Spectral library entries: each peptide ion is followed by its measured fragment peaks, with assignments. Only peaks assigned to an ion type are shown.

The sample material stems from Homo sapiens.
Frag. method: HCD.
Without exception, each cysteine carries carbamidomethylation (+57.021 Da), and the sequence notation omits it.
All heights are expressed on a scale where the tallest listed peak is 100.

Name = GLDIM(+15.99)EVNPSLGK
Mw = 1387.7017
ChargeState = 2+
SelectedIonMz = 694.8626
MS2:
129.102 : 55 y1-H2O
130.086 : 26 y1-NH3
143.118 : 55 a2
147.113 : 42 y1
171.113 : 44 b2
173.129 : 20 int(SL-CO)
186.125 : 12 y2-H2O
187.108 : 9 y2-NH3
201.124 : 48 int(SL)
204.135 : 54 y2
229.118 : 16 int(LD)
261.127 : 11 int(IM(+15.99))
277.084 : 12 int(M(+15.99)E)
286.140 : 100 b3
317.218 : 17 y3
371.231 : 17 a4
376.154 : 19 int(DIM(+15.99))
399.223 : 9 b4
404.250 : 9 y4
495.750 : 18 y9^2
496.254 : 18 y9^2 iso1
501.304 : 84 y5
552.291 : 19 y10^2
615.347 : 61 y6
662.857 : 11 prec-CH4SO^2
714.416 : 40 y7
843.459 : 64 y8
926.493 : 33 y9-CH4SO
990.494 : 75 y9
Posterior probability: 0.90

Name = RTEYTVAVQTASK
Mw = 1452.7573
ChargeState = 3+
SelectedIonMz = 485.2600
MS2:
129.102 : 16 y1-H2O
136.076 : 42 imm Y
143.118 : 16 int(VA-CO)
147.113 : 14 y1
171.113 : 11 int(VA)
216.135 : 3 y2-H2O
228.135 : 8 int(VQ)
234.145 : 25 y2
299.172 : 17 int(AVQ)
305.182 : 14 y3
317.152 : 13 b5-H2O^2
326.159 : 9 b5^2
344.188 : 31 y7-NH3^2
366.687 : 8 b6-H2O^2
387.199 : 29 b3
406.231 : 41 y4
516.281 : 19 y5-H2O
517.264 : 29 y5-NH3
522.266 : 9 a4
534.288 : 46 y5
550.263 : 36 b4
615.351 : 4 y6-H2O
623.319 : 17 a5
633.297 : 53 b5-H2O
651.310 : 100 b5
704.394 : 96 y7
722.389 : 22 a6
750.379 : 53 b6
793.420 : 9 a7
803.467 : 16 y8
821.418 : 38 b7
920.487 : 9 b8
Posterior probability: 0.99

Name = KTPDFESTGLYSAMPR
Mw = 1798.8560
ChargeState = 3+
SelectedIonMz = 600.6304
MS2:
102.056 : 11 imm E
104.054 : 12 imm M
120.082 : 32 imm F
136.076 : 100 imm Y
143.119 : 12 int(GL-CO)
158.093 : 6 y1-NH3
159.077 : 7 int(TG)
171.114 : 8 int(GL)
175.120 : 31 y1
212.139 : 4 b2-H2O
213.088 : 11 int(PD)
223.109 : 9 int(YS-CO)
230.151 : 6 b2
233.093 : 5 int(YS-H2O)
251.104 : 6 int(YS)
255.146 : 25 y2-NH3
272.173 : 25 y2
310.177 : 5 b3-NH3
360.155 : 5 int(PDF)
403.216 : 17 y3
474.252 : 37 y4
489.199 : 10 int(PDFE)
561.284 : 75 y5
706.339 : 6 y6-H2O
724.348 : 48 y6
837.432 : 5 y7
894.453 : 8 y8
945.438 : 6 b9-H2O
963.446 : 15 b9
1076.532 : 9 b10
Posterior probability: 0.99

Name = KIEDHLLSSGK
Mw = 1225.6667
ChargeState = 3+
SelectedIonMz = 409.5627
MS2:
110.072 : 51 imm H
129.102 : 100 y1-H2O
130.086 : 29 y1-NH3
147.113 : 26 y1
186.124 : 20 y2-H2O
204.134 : 42 y2
215.139 : 15 int(IE-CO)
225.098 : 10 int(DH-CO)
225.160 : 7 b2-NH3
235.120 : 9 b4-NH3^2
243.134 : 6 int(IE)
251.150 : 11 int(HL)
253.094 : 19 int(DH)
273.156 : 6 y3-H2O
291.167 : 47 y3
303.648 : 19 b5-NH3^2
312.160 : 14 b5^2
360.189 : 20 y4-H2O
364.125 : 27 int(EDH-H2O)
366.176 : 11 int(DHL)
371.217 : 20 y7^2
378.198 : 78 y4
382.136 : 21 int(EDH)
428.730 : 6 y8^2
469.230 : 18 b4-NH3
473.272 : 11 y5-H2O
484.246 : 20 y9-H2O^2
486.256 : 13 b4
491.283 : 83 y5
495.220 : 19 int(IEDH)
549.792 : 10 y10^2
595.320 : 6 a5
604.367 : 34 y6
605.304 : 11 b5-H2O
606.288 : 40 b5-NH3
623.315 : 49 b5
719.373 : 7 b6-NH3
736.400 : 6 b6
741.425 : 7 y7
856.455 : 9 y8
Posterior probability: 0.99

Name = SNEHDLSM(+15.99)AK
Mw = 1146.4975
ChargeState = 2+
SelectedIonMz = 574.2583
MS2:
110.072 : 46 imm H
129.103 : 82 y1-H2O
130.087 : 41 y1-NH3
147.113 : 45 y1
185.057 : 14 b2-NH3
200.141 : 14 y2-H2O
202.083 : 80 b2
218.151 : 47 y2
249.100 : 32 int(EH-H2O)
253.093 : 30 int(HD)
267.109 : 14 int(EH)
301.187 : 11 y3-CH4SO
314.099 : 14 b3-NH3
331.124 : 8 b3
364.127 : 28 int(EHD-H2O)
377.199 : 39 y7-CH4SO^2
382.138 : 10 int(EHD)
388.220 : 31 y4-CH4SO
409.199 : 46 y7^2
440.189 : 26 a4
452.218 : 45 y4
464.714 : 10 y8-H2O^2
468.184 : 12 b4
473.719 : 10 y8^2
495.218 : 9 int(EHDL)
501.308 : 52 y5-CH4SO
542.260 : 87 prec-CH4SO^2
565.305 : 39 y5
565.747 : 10 prec-NH3^2
583.215 : 49 b5
616.333 : 100 y6-CH4SO
678.291 : 8 b6-H2O
679.281 : 7 b6-NH3
680.334 : 66 y6
696.296 : 12 b6
753.392 : 83 y7-CH4SO
765.313 : 22 b7-H2O
783.331 : 11 b7
817.383 : 31 y7
882.435 : 28 y8-CH4SO
946.429 : 12 y8
Posterior probability: 0.99